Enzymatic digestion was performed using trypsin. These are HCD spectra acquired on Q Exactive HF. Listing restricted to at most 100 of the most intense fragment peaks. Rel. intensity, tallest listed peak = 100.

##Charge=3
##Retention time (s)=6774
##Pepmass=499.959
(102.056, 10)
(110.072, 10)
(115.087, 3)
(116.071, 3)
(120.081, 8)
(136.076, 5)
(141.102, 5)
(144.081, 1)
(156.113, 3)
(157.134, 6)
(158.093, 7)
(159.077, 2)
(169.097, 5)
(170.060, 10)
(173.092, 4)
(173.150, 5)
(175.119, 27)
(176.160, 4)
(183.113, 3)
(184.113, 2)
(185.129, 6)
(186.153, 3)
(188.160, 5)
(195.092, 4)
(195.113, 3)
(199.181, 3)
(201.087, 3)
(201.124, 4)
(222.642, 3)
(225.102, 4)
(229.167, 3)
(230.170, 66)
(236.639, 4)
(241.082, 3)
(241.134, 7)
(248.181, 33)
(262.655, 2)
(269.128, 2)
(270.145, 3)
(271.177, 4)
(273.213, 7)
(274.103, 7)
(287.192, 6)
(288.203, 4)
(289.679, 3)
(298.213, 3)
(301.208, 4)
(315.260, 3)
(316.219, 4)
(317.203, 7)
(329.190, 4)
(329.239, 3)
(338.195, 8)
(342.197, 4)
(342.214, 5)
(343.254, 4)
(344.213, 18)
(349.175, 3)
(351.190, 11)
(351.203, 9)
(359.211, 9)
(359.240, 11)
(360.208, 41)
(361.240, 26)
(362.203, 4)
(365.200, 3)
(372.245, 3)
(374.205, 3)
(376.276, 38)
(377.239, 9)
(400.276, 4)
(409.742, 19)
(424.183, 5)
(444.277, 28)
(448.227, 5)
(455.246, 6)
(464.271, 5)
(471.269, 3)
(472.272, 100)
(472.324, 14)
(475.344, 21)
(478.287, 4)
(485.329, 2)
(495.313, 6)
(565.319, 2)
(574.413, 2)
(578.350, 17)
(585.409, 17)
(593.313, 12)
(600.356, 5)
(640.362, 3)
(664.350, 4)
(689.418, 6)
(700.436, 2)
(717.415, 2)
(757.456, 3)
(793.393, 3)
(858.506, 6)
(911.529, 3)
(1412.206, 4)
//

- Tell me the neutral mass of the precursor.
  Applying (m/z − 1.00728) × 3 yields 1496.855 Da.

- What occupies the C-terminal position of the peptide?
  Arginine (R)

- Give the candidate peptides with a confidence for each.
  [TMT6plex]-GGQPATGDLIAIR (very high)

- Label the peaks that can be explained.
  y1-NH3 at 158.09, y1 at 175.12, tag ion at 230.17, internal PAT at 270.15, y2-NH3 at 271.18, internal TGD at 274.10, b1 at 287.19, y2 at 288.20, internal LIA at 298.21, a2 at 316.22, y3-NH3 at 342.21, b2 at 344.21, y3 at 359.24, a3 at 444.28, b3-NH3 at 455.25, b3 at 472.27, y4 at 472.32, y5 at 585.41, b5 at 640.36, y6 at 700.44, y7 at 757.46, y8 at 858.51, y9-H2O at 911.53

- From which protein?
  peptidylprolyl isomerase (EMIHUDRAFT_48468, R1BUK7), residues 12 to 24.

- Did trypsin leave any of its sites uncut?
  There are none.

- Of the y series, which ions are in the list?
  y1, y2, y3, y4, y5, y6, y7 and y8.

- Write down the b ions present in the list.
  b1, b2, b3 and b5.